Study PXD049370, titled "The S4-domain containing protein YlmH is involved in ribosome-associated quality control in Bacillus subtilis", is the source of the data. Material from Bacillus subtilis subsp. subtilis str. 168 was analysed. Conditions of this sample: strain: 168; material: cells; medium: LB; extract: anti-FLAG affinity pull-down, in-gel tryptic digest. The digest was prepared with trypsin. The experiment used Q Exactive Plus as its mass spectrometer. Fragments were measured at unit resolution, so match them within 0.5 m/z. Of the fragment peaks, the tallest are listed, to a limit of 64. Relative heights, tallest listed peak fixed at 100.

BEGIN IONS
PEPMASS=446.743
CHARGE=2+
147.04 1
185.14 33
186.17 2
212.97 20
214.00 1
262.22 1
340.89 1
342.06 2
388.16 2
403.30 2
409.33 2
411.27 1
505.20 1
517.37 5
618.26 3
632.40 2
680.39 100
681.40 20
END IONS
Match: (+26)-SVYELQK
Posterior probability: 55%
Lower-ranked matches: something else, 45%
Assignments: 147.04 y1; 185.14 a2; 212.97 b2; 388.16 y3; 505.20 b4; 517.37 y4; 618.26 b5; 680.39 y5; 681.40 y5 iso1